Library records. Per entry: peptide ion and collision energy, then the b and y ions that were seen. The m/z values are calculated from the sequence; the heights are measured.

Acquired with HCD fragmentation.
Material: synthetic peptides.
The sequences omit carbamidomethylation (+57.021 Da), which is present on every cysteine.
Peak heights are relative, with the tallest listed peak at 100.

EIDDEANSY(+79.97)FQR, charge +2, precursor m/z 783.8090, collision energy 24
175.119   21 = y1
243.134   18 = b2
303.178   13 = y2
358.161   6 = b3
450.246   36 = y3
473.188   13 = b4
547.719   3 = y8^2+
602.230   17 = b5
605.232   5 = y9^2+
662.746   19 = y10^2+
673.268   13 = b6
693.276   35 = y4
719.288   5 = y11^2+
780.308   68 = y5
787.310   2 = b7
874.342   2 = b8
894.351   100 = y6
965.388   98 = y7
1094.430   22 = y8
1117.372   2 = b9
1209.457   23 = y9
1324.484   59 = y10

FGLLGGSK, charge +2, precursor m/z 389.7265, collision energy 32
147.113   16 = y1
205.097   39 = b2
234.145   22 = y2
291.166   25 = y3
318.181   11 = b3
348.188   100 = y4
461.272   74 = y5
574.356   27 = y6
631.377   86 = y7

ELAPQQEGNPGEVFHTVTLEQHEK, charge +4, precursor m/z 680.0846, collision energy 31
147.113   2 = y1
243.134   20 = b2
314.171   6 = b3
413.214   10 = y3
539.282   2 = b5
541.273   7 = y4
584.297   51 = y15^3+
611.315   17 = y10^2+
667.341   12 = b6
670.315   8 = y5
684.849   10 = y11^2+
734.383   7 = y12^2+
783.400   6 = y6
796.384   10 = b7
798.904   8 = y13^2+
802.056   16 = y21^3+
825.735   8 = y22^3+
827.415   24 = y14^2+
853.405   3 = b8
875.942   100 = y15^2+
884.447   22 = y7
932.963   7 = y16^2+
961.474   13 = y17^2+
967.448   6 = b9
983.516   11 = y8
1025.995   9 = y18^2+
1064.501   3 = b10
1084.563   17 = y9
1090.024   6 = y19^2+
1221.622   8 = y10
1368.691   6 = y11

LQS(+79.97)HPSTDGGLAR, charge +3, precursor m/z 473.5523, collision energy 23
175.119   11 = y1
180.124   3 = y3^2+
237.145   5 = y5^2+
242.150   33 = b2
246.156   15 = y2
273.607   3 = b4^2+
294.659   5 = y6^2+
345.182   6 = y7^2+
359.240   8 = y3
365.650   28 = b6^2+
416.173   8 = b7^2+
416.262   20 = y4
437.225   100 = y9^2+
505.754   8 = y10^2+
546.207   16 = b4
588.310   44 = y6
589.253   78 = y11^2+
653.283   40 = y12^2+
689.358   38 = y7
730.292   6 = b6
776.390   15 = y8
873.442   15 = y9

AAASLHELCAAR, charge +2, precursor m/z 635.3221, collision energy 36
143.081   41 = b2
175.119   24 = y1
214.119   20 = b3
246.156   5 = y2
301.151   17 = b4
317.193   4 = y3
428.708   78 = y7^2+
477.224   20 = y4
485.250   8 = y8^2+
528.766   13 = y9^2+
551.294   8 = b6
564.285   16 = y10^2+
590.308   67 = y5
599.803   5 = y11^2+
680.336   7 = b7
719.350   93 = y6
856.409   100 = y7
969.493   21 = y8
1056.526   24 = y9
1127.563   14 = y10

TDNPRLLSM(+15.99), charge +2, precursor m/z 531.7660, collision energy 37
166.053   93 = y1
217.082   70 = b2
253.085   88 = y2
292.643   1 = b5^2+
331.125   7 = b3
366.169   3 = y3
366.707   3 = y6^2+
479.253   2 = y4
584.279   30 = b5
635.354   8 = y5
697.363   27 = b6
732.407   100 = y6
810.447   31 = b7
846.450   42 = y7
897.479   29 = b8
961.477   11 = y8

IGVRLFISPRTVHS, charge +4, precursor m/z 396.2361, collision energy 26
106.050   2 = y1
243.109   1 = y2
392.209   1 = y7^2+
471.277   6 = y12^3+
490.284   100 = y13^3+

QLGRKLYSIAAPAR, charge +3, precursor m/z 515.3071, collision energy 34
172.108   5 = y3^2+
175.119   16 = y1
242.150   2 = b2
246.156   2 = y2
343.209   27 = y3
348.729   2 = b6^2+
414.246   37 = y4
430.261   2 = b7^2+
455.272   3 = b4
473.777   1 = b8^2+
485.283   100 = y5
583.367   3 = b5
598.367   20 = y6
651.886   27 = y12^2+
685.399   27 = y7
696.452   3 = b6
708.428   10 = y13^2+
848.462   6 = y8
859.515   2 = b7
946.547   1 = b8
961.547   1 = y9